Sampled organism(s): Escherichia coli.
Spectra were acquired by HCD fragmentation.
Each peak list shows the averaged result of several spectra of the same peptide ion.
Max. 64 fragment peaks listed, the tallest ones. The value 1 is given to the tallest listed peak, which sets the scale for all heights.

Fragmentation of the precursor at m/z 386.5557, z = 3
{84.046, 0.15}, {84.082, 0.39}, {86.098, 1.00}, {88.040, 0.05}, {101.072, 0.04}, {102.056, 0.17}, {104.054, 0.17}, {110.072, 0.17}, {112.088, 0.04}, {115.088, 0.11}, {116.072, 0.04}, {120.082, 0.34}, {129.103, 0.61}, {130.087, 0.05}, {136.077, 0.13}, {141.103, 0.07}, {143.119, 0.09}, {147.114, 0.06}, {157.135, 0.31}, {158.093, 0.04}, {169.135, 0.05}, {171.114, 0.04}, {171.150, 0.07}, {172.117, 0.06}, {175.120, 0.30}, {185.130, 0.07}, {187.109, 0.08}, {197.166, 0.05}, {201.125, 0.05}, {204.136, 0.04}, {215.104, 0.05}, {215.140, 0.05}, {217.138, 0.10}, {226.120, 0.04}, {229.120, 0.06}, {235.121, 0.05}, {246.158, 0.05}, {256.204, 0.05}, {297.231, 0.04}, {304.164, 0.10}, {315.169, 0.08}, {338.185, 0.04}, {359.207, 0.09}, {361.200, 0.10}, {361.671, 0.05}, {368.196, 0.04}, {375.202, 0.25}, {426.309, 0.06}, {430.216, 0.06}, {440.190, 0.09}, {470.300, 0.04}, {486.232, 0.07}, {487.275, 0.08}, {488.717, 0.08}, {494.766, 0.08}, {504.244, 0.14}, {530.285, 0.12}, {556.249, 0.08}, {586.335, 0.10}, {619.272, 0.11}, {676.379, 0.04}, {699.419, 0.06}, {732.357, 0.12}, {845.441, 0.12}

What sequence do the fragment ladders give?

The precursor m/z of 386.5557 at charge 3+ translates to a neutral mass of 1156.645 Da.

Series: y; read from: C-terminus; start: water plus a proton (19.018):
y1 175.120: +156.102 = R
y2 304.164: +129.044 = E
y3 375.202: +71.038 = A
y4 504.244: +129.042 = E
y5 619.272: +115.028 = D
y6 732.357: +113.085 = L/I
y7 845.441: +113.084 = L/I
What remains between the final y ion and the whole peptide (MH+)? 312.21 = perhaps R + R

In the b series, reading runs from the N-terminus and begins at a proton (1.007):
b2 185.130: +184.123 = possibly A + L/I (order not shown)
b4 426.309: +241.179 = possibly K + L/I (order not shown)

Joining the ladders at b 185.130 and y 845.441: 128.09 = K

These steps get as far as [184.123 Da]KLLDEAER, leaving the gaps open. L is written for L/I.

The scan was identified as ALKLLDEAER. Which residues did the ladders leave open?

184.123 = AL (calculated 184.121)
Total: 1156.645 Da calculated, 1156.645 Da from the precursor.

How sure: firm, 99%
Interpreted peaks:
y1: 175.12
y2: 304.16
y3: 375.20
y4: 504.24
y5: 619.27
y6: 732.36
y7: 845.44
y8^2: 487.28
b2: 185.13
b4: 426.31
y1-NH3: 158.09
y4-H2O: 486.23
a2: 157.14
internal-KLLD: 470.30
imm(E-H2O): 84.05
imm(K-NH3): 84.08
imm(L/I): 86.10
imm(D): 88.04
imm(E): 102.06
imm(R-NH3): 112.09